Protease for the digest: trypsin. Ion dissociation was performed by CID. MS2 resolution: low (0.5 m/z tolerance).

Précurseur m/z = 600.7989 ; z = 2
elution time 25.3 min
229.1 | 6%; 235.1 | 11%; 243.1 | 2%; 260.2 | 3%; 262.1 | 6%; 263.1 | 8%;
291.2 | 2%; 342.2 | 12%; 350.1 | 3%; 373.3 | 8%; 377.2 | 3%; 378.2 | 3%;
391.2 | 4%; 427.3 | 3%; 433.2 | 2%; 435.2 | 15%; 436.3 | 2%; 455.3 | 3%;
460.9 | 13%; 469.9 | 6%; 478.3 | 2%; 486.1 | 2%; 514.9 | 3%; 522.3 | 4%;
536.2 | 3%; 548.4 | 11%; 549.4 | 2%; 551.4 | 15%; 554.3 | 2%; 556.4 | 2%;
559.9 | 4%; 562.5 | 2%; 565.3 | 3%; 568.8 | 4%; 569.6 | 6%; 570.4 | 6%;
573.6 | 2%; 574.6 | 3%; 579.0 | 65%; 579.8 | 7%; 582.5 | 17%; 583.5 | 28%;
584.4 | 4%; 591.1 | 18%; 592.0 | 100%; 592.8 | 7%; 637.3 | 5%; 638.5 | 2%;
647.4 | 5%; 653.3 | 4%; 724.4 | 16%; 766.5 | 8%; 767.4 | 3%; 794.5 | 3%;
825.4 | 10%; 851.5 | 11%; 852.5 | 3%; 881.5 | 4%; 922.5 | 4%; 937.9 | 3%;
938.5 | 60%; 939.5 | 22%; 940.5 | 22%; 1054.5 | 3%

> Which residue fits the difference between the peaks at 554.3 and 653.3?
The gap comes to 99.0. The residue that fits is valine (V), residue mass 99.1.

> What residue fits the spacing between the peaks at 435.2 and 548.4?
The gap is 113.2, which matches leucine or isoleucine (L/I), residue mass 113.1.

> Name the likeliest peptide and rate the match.
1) VYSGM[Oxidation]VIGSSGK | 0.99

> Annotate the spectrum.
235.1 a2, 263.1 b2, 291.2 y3, 378.2 y4, 435.2 y5, 436.3 y5 iso1, 460.9 y10-H2O++, 469.9 y10++, 536.2 b5-H2O, 548.4 y6, 549.4 y6 iso1, 551.4 y11++, 554.3 b5, 592.0 precursor-H2O++, 647.4 y7, 653.3 b6, 766.5 b7, 767.4 b7 iso1, 794.5 y8, 851.5 y9, 852.5 y9 iso1, 938.5 y10, 939.5 y10 iso1, 1054.5 b11

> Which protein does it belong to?
Large ribosomal subunit assembly factor BipA (bipA, A0A1M6AWE5, Butyrivibrio fibrisolvens), residues 523 to 534.

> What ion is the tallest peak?
The peak at m/z 592.0 comes from precursor-H2O++, that is, the whole peptide after loss of water.

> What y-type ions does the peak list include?
y3, y4, y5, y6, y7, y8, y9, y10 and y11.